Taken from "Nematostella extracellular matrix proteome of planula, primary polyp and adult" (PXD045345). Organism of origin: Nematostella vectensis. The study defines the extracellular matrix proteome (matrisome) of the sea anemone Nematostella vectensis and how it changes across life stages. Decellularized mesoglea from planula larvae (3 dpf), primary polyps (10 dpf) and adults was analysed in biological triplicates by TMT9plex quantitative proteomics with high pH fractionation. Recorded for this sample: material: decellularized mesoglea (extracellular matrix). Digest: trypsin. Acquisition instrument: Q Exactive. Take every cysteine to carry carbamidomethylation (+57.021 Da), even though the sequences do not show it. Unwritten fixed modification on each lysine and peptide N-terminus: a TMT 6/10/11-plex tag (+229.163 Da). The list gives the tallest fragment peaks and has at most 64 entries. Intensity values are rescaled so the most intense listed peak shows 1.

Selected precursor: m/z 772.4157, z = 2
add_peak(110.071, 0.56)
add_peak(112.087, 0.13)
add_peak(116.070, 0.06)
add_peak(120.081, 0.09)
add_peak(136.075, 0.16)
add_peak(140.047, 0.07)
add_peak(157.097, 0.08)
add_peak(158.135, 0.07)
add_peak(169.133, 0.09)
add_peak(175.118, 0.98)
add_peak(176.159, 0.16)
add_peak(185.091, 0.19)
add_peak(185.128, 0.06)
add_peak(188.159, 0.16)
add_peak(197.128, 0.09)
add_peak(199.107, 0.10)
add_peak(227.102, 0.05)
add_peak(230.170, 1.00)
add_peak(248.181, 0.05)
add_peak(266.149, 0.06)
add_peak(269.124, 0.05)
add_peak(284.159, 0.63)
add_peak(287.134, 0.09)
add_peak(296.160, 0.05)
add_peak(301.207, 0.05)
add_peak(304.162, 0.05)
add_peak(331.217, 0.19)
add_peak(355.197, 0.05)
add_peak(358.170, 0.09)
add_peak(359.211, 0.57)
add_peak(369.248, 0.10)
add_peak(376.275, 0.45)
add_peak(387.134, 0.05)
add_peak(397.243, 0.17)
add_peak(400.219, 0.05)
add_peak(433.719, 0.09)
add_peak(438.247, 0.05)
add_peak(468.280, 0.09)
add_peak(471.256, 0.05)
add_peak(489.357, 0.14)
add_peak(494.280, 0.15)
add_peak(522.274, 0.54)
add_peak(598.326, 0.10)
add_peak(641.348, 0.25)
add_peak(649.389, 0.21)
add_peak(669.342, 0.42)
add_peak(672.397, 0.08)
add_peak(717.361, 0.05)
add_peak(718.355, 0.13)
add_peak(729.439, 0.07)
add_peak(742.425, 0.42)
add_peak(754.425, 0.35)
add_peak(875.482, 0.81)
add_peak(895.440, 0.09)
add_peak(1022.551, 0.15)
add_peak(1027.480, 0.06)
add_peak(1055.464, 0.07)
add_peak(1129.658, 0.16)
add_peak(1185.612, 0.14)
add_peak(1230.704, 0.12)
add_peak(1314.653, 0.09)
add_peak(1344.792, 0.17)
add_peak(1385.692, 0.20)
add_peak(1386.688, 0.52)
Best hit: EYFPECLK
Estimated probability: 0.99
Mods: only the fixed ones
Error: +0.7 ppm
Matched intensity: 44%
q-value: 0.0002
Protein: AAA+ ATPase domain-containing protein (NEMVEDRAFT_v1g87696, A7RNA9)
Position in protein: 385-392
Protein's organism: Nematostella vectensis
Precursor neutral mass: 1542.817 Da
Order not fixed by the main ion series: P4-E5
Assigned peaks:
add_peak(110.071, 0.56) [?]
add_peak(112.087, 0.13) [?]
add_peak(116.070, 0.06) [?]
add_peak(120.081, 0.09) [imm(F)]
add_peak(136.075, 0.16) [imm(Y)]
add_peak(140.047, 0.07) [?]
add_peak(157.097, 0.08) [?]
add_peak(158.135, 0.07) [?]
add_peak(169.133, 0.09) [?]
add_peak(175.118, 0.98) [?]
add_peak(176.159, 0.16) [?]
add_peak(185.091, 0.19) [?]
add_peak(185.128, 0.06) [?]
add_peak(188.159, 0.16) [?]
add_peak(197.128, 0.09) [?]
add_peak(199.107, 0.10) [?]
add_peak(227.102, 0.05) [?]
add_peak(230.170, 1.00) [whole tag]
add_peak(248.181, 0.05) [?]
add_peak(266.149, 0.06) [?]
add_peak(269.124, 0.05) [?]
add_peak(284.159, 0.63) [?]
add_peak(287.134, 0.09) [?]
add_peak(296.160, 0.05) [?]
add_peak(301.207, 0.05) [?]
add_peak(304.162, 0.05) [?]
add_peak(331.217, 0.19) [a(1)]
add_peak(355.197, 0.05) [?]
add_peak(358.170, 0.09) [?]
add_peak(359.211, 0.57) [b(1)]
add_peak(369.248, 0.10) [?]
add_peak(376.275, 0.45) [y(1)]
add_peak(387.134, 0.05) [internal PEC]
add_peak(397.243, 0.17) [?]
add_peak(400.219, 0.05) [?]
add_peak(433.719, 0.09) [?]
add_peak(438.247, 0.05) [y(5)++]
add_peak(468.280, 0.09) [?]
add_peak(471.256, 0.05) [?]
add_peak(489.357, 0.14) [y(2)]
add_peak(494.280, 0.15) [a(2)]
add_peak(522.274, 0.54) [b(2)]
add_peak(598.326, 0.10) [?]
add_peak(641.348, 0.25) [a(3)]
add_peak(649.389, 0.21) [y(3)]
add_peak(669.342, 0.42) [b(3)]
add_peak(672.397, 0.08) [?]
add_peak(717.361, 0.05) [?]
add_peak(718.355, 0.13) [?]
add_peak(729.439, 0.07) [?]
add_peak(742.425, 0.42) [?]
add_peak(754.425, 0.35) [?]
add_peak(875.482, 0.81) [y(5)]
add_peak(895.440, 0.09) [b(5)]
add_peak(1022.551, 0.15) [y(6)]
add_peak(1027.480, 0.06) [?]
add_peak(1055.464, 0.07) [b(6)]
add_peak(1129.658, 0.16) [?]
add_peak(1185.612, 0.14) [y(7)]
add_peak(1230.704, 0.12) [?]
add_peak(1314.653, 0.09) [?]
add_peak(1344.792, 0.17) [?]
add_peak(1385.692, 0.20) [?]
add_peak(1386.688, 0.52) [?]